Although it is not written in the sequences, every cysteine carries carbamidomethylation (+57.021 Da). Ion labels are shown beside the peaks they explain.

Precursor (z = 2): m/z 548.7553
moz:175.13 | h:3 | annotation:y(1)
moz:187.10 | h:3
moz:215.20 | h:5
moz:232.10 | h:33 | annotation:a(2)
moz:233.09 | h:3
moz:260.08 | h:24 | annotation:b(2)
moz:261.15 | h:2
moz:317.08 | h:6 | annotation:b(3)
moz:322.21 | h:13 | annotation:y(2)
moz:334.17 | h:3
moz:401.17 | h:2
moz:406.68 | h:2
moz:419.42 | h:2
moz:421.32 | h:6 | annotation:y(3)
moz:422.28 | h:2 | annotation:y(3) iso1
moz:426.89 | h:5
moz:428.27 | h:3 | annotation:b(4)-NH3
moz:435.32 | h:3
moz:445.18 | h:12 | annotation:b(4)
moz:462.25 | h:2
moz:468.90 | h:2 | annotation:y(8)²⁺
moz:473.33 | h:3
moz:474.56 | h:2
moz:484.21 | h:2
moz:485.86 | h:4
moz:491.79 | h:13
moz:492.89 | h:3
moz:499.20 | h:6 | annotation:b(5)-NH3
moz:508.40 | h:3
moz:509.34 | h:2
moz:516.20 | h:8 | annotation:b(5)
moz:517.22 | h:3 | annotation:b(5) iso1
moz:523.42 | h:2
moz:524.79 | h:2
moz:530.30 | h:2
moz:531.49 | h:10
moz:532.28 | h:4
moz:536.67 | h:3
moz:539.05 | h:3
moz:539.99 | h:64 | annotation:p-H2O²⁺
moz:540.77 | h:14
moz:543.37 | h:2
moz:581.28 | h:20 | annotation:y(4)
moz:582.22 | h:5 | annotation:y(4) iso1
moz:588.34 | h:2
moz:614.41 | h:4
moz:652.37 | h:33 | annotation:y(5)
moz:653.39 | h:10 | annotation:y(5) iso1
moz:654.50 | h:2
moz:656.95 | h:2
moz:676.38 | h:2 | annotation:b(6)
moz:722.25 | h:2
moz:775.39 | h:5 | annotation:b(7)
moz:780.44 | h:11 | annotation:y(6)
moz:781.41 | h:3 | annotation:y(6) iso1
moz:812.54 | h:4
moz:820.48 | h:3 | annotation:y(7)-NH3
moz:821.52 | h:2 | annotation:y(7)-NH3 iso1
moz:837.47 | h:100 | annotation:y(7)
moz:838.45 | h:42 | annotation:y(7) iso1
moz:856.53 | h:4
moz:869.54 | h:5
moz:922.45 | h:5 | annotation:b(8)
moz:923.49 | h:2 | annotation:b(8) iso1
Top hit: CVGQACVFR
Match confidence: 99%
Matched intensity: 76% | Cleavages seen: 8 of 8 | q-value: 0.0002

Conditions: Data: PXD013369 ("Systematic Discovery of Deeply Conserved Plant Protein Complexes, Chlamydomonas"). The biological material was derived from Chlamydomonas reinhardtii. Sample conditions: run type: fraction series; strain: UTEX 2337 (cell wall-less); material: whole cells; extract: nuclear extract (CelLytic PN kit); method: size exclusion fractionation (BioSep-SEC-s4000), Orbitrap Fusion; fraction: 27. Digest: trypsin. Fragment tolerance: 0.5 m/z.